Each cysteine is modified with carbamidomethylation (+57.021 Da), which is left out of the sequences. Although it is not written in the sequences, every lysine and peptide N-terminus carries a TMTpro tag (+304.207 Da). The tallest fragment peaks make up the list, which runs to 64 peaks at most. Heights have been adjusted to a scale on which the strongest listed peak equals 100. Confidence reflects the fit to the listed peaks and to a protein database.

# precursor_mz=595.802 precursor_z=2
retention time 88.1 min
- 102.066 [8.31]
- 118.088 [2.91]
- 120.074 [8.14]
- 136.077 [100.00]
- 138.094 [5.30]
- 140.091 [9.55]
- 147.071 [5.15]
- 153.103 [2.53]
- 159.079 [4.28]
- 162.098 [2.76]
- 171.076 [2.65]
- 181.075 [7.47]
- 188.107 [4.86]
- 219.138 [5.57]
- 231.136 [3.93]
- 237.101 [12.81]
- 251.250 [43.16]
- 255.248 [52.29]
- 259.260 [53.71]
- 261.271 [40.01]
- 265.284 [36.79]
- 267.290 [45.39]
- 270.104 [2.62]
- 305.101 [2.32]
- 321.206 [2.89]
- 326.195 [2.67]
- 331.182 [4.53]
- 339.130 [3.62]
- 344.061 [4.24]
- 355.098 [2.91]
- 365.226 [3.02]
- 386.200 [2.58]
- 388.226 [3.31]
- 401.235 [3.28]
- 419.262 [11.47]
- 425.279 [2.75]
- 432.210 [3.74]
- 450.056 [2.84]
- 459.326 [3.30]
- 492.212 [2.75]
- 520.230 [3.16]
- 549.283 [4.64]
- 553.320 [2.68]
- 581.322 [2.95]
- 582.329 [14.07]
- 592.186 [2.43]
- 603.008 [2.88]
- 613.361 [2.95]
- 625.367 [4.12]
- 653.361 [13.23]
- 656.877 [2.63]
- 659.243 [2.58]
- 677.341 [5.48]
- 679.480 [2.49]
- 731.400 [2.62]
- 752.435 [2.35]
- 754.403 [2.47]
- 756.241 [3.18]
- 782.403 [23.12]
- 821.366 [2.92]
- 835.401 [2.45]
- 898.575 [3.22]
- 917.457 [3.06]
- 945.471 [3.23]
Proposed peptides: {"NYAEYQV": "favoured, 70%"}
Peak identities: 136.077 Y immonium; 782.403 b4; 582.329 b2; 653.361 b3; 419.262 b1; 625.367 a3; 945.471 b5; 520.230 y4-H2O; 118.088 y1; 492.212 internal AEYQ

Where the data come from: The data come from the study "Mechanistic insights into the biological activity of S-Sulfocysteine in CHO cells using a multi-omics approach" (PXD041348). Organism of origin: Cricetulus griseus. Sample conditions: run type: fraction series; strain: CHO-K1 GS; material: cells; extract: tryptic peptides, high pH reversed-phase fraction; fraction: fraction 1. The sample was digested using trypsin. Recorded on timsTOF Pro.